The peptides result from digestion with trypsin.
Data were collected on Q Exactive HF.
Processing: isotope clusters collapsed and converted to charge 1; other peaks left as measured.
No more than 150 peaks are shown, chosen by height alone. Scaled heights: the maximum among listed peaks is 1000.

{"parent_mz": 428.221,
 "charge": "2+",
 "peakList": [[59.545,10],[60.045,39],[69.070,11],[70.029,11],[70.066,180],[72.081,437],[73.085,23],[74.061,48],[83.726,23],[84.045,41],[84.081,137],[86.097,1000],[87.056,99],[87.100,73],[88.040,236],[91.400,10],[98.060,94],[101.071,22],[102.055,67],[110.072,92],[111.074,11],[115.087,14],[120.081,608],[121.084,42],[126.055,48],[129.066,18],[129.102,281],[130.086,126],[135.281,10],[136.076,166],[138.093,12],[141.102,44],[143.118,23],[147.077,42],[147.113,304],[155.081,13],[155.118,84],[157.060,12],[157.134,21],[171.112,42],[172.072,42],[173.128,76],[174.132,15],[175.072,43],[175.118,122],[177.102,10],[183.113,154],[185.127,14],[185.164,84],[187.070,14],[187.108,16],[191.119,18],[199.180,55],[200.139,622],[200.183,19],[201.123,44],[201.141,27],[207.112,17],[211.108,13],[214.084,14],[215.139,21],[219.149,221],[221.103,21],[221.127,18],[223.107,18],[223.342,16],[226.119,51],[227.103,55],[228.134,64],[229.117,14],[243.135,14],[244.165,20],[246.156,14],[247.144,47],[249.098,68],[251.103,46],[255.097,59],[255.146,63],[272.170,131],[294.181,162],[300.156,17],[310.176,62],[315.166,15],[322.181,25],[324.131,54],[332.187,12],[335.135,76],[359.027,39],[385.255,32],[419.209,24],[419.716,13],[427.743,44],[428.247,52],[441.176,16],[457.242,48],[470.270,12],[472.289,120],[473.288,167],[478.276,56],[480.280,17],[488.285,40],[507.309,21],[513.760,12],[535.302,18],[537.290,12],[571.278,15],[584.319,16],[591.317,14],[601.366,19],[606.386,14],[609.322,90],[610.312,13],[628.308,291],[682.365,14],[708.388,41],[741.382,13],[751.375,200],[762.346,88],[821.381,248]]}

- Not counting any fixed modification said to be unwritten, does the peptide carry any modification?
  Modifications to report: none.

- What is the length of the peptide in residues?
  It contains 7 residues.

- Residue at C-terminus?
  Lysine, symbol K.

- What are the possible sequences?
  {"NLGNYFK": "99%"}

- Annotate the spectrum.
  86.097 -> Imm-L/I | 200.139 -> a2 | 120.081 -> Imm-F | 147.113 -> y1 | 628.308 -> y5 | 129.102 -> y1-H2O | 136.076 -> Imm-Y | 294.181 -> y2 | 84.081 -> Imm-K-NH3 | 130.086 -> y1-NH3 | 87.056 -> a1 | 335.135 -> internal GNY | 87.100 -> Imm-L/I M+1 | 228.134 -> b2 | 457.242 -> y3 | 172.072 -> internal GN | 171.112 -> internal LG | 121.084 -> Imm-F M+1 | 201.141 -> a2 M+1 | 419.209 -> p-H2O(2+) | 143.118 -> internal LG-CO | 571.278 -> y4 | 741.382 -> y6 | 211.108 -> b2-NH3

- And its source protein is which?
  Mediator of RNA polymerase II transcription subunit 17 (MED17, F4K460), residues 137 to 143; it is shared, with other genes numbering 1.

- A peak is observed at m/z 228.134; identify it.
  The ion b2 accounts for m/z 228.134: the first 2 residues (NL), charge 1+.

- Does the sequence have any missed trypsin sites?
  None.

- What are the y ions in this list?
  y1, y2, y3, y4, y5 and y6.